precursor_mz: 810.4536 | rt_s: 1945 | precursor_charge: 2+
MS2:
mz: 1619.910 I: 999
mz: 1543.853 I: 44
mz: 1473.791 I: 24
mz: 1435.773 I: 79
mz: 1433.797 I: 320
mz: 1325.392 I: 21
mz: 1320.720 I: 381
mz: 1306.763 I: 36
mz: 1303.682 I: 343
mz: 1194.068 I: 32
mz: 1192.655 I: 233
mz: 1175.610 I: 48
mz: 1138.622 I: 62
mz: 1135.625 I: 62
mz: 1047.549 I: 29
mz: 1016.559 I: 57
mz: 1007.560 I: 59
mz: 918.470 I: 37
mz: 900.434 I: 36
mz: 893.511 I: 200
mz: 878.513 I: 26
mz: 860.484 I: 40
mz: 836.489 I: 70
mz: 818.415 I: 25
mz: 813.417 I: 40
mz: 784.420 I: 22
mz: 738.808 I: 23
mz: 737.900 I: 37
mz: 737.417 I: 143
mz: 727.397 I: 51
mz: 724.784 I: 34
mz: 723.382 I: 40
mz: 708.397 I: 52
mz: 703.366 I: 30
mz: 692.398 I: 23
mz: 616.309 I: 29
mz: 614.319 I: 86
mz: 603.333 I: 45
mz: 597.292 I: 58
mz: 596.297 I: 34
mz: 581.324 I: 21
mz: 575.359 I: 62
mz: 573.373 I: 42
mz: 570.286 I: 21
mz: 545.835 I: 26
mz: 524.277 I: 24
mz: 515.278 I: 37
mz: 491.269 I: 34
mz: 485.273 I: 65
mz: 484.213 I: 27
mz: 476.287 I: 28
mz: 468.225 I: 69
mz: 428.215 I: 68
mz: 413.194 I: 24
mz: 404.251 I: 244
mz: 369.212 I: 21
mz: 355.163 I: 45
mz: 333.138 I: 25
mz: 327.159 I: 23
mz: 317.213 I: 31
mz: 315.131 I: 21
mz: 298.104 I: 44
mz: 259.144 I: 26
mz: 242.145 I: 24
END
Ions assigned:
* 404.25 = y(3)
* 737.42 = y(6)
* 836.49 = y(7)
* 893.51 = y(8)
* 1135.63 = y(10)
* 1192.66 = y(11)
* 1320.72 = y(12)
* 1433.80 = y(13)
* 485.27 = b(5)
* 614.32 = b(6)
* 727.40 = b(7)
* 784.42 = b(8)
* 1473.79 = b(14)
* 1303.68 = y(12)-NH3
* 708.40 = y(13)-H2O^2
* 596.30 = b(6)-H2O
* 597.29 = b(6)-NH3
* 1619.91 = precursor
* 315.13 = QGE internal
* 428.22 = IQGE internal
Match: SVIQGEIGVYGIKEK, 99%
Modified residues: none | Elemental formula: C73H122N18O23 | Calculated mass: 1618.8930 Da | Intensity explained: 69% | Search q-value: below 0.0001 | From protein: Putative MetA-pathway of phenol degradation (SAMN05444388_105168, A0A1M5NYD2)

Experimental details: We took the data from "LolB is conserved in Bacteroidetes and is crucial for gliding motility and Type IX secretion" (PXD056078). Sample origin: Flavobacterium johnsoniae. The digest was prepared with trypsin. For these measurements the instrument was timsTOF Pro.